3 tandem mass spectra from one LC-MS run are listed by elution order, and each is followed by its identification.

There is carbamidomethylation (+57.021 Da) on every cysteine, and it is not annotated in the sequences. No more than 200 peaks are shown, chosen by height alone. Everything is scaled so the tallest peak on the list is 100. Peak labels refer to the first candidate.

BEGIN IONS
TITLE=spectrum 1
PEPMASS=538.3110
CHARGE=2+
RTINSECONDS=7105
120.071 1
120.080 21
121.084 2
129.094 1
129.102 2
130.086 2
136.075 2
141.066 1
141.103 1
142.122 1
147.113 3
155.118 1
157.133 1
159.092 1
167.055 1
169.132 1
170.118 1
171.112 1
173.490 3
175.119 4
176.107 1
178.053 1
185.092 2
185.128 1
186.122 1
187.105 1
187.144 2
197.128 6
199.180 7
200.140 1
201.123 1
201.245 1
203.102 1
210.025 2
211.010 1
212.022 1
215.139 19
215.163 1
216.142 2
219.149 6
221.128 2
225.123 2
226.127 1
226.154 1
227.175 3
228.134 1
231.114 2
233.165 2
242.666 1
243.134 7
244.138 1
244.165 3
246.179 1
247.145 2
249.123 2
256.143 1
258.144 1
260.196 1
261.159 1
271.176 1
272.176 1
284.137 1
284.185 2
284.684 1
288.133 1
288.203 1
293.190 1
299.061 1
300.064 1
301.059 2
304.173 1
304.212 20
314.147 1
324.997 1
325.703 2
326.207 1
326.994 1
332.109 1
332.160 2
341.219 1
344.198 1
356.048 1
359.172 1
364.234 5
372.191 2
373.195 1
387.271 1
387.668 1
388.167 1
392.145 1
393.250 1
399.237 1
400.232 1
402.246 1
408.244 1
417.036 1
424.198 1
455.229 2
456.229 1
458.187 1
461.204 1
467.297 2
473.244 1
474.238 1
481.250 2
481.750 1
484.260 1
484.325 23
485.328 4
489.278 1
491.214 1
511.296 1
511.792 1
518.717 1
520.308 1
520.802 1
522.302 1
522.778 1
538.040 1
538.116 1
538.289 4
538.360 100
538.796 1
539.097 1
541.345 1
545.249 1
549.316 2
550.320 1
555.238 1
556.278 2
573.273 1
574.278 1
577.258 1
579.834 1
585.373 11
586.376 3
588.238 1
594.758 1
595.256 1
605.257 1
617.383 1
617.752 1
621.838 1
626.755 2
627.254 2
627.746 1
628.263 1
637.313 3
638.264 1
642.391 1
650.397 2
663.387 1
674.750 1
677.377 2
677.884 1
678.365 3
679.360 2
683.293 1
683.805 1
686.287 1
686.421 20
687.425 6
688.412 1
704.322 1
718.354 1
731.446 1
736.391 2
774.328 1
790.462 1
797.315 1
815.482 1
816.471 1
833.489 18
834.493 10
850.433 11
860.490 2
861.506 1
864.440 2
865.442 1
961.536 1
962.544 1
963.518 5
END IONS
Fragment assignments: y1 +R at 175.119, y2 +L at 288.203, y3 +V at 387.271, y4 +P at 484.325, y4^2 at 242.666, y5 +T at 585.373, y5^2 at 293.190, y6 +T at 686.421, y7 +F at 833.489, b2 +EL at 243.134, y2-NH3 at 271.176, y4-NH3 at 467.297, y5-H2O^2 at 284.185, y7-H2O at 815.482, y7-H2O^2 at 408.244, b2-H2O at 225.123, b3-H2O at 372.191, b4-H2O at 473.244, a2 at 215.139, internal-PV-CO at 169.132, internal-TT-H2O at 185.092, internal-PV at 197.128, internal-TT at 203.102, internal-FT-CO at 221.128, internal-FT-H2O at 231.114, internal-LF-CO at 233.165, internal-FT at 249.123, internal-LF at 261.159, Imm-F at 120.080, Imm-F isotope at 121.084, a2 isotope at 216.142, b2-H2O isotope at 226.127, b2 isotope at 244.138, y5-H2O^2 isotope at 284.684, b3-H2O isotope at 373.195, y4 isotope at 485.328, y5 isotope at 586.376, y6 isotope at 687.425, y7 isotope at 834.493
Putative IDs:
* ELFTTPVLR - very high
Matched intensity: 38%
Species: Mus musculus

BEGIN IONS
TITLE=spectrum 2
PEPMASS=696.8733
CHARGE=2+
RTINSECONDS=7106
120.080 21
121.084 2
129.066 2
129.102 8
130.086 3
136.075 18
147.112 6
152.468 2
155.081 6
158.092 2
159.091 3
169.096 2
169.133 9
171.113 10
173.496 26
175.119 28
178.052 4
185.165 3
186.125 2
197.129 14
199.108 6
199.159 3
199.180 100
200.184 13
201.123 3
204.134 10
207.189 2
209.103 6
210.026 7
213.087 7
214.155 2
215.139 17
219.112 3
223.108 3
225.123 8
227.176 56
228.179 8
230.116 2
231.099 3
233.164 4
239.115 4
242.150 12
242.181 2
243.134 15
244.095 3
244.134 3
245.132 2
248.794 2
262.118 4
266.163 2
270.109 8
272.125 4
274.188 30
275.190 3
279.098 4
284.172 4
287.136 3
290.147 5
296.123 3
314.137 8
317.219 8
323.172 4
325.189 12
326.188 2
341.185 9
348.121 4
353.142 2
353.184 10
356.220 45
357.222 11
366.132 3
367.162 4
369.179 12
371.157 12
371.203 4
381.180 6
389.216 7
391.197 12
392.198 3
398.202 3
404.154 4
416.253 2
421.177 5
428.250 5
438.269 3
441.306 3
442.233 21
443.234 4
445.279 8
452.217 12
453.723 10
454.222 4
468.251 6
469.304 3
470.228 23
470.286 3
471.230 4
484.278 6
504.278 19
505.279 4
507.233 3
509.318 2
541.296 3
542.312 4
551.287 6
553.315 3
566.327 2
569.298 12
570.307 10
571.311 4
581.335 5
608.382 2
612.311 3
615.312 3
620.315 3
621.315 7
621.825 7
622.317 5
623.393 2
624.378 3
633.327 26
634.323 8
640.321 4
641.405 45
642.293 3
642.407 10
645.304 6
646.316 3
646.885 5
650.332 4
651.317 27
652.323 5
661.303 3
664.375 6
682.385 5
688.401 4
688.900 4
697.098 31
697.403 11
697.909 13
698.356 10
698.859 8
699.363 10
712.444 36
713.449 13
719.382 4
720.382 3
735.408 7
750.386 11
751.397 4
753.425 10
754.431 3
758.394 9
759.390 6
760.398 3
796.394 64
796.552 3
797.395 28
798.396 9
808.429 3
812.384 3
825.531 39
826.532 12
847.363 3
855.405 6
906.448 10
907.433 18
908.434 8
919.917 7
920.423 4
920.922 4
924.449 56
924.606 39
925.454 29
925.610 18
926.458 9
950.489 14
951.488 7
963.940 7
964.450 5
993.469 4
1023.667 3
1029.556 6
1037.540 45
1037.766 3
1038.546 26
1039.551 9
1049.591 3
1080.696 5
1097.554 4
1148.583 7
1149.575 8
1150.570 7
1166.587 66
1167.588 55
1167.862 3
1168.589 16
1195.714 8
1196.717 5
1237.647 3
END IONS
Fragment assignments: y1 +R at 175.119, y2 +D at 290.147, y3 +T at 391.197, y4 +L at 504.278, y5 +E at 633.327, y6 +Y at 796.394, y7 +Q at 924.449, y8 +I at 1037.540, y9 +E at 1166.587, y10^2 +I at 640.321, b2 +LI at 227.176, b3 +E at 356.220, b4 +I at 469.304, y1-NH3 at 158.092, y5-H2O at 615.312, y7-H2O at 906.448, y7-NH3 at 907.433, y7-H2O^2 at 453.723, y9-H2O at 1148.583, a2 at 199.180, internal-LT-H2O at 197.129, internal-IQ-CO at 214.155, internal-LT at 215.139, internal-IE-H2O at 225.123, internal-IQ at 242.150, internal-IE at 243.134, internal-QYE at 421.177, internal-IEIQ at 484.278, Imm-Y at 136.075, a2 isotope at 200.184, b2 isotope at 228.179, b3 isotope at 357.222, y3 isotope at 392.198, y7-H2O^2 isotope at 454.222, y4 isotope at 505.279, y6 isotope at 797.395, y6 2nd isotope at 798.396, y7-NH3 isotope at 908.434, y7 isotope at 925.454, y7 2nd isotope at 926.458, y8 isotope at 1038.546, y8 2nd isotope at 1039.551, y9 isotope at 1167.588, y9 2nd isotope at 1168.589
Putative IDs:
* LIEIQYELTDR - very high
Matched intensity: 45%
Species: Mus musculus

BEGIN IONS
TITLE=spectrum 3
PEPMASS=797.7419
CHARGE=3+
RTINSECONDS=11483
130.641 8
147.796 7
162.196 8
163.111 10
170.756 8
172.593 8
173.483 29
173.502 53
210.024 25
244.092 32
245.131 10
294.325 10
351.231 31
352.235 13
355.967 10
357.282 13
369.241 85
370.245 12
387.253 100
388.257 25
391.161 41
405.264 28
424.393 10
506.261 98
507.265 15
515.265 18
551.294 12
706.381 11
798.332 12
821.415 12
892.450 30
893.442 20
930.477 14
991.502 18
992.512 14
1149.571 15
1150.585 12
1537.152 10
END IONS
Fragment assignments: y4 at 506.261, y6 +SL at 706.381, y7 +D at 821.415, y8 +A at 892.450, y9 +V at 991.502, y11 +SA at 1149.571, b2 +NE at 244.092, b3 +F at 391.161, y4 isotope at 507.265, y9 isotope at 992.512, y11 isotope at 1150.585
Putative IDs:
* NEFLSPELVAAASAVADSLPFDK - high
Matched intensity: 34%
Species: Mus musculus

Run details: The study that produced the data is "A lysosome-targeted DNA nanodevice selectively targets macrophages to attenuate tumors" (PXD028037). Sample: Mus musculus. The study asks why tumor-associated macrophages cross-present antigens poorly, linking this to hyperactive lysosomal cysteine protease activity, and tests a lysosome-targeted DNA nanodevice (E64-DNA) that inhibits these proteases in mouse tumor models. Proteomics compared whole-cell lysates of M1 and M2 bone marrow-derived macrophages and sorted M1-like and M2-like tumor-associated macrophages. The proteins had been digested by trypsin. Recorded with HCD fragmentation (instrument: Orbitrap Fusion Lumos).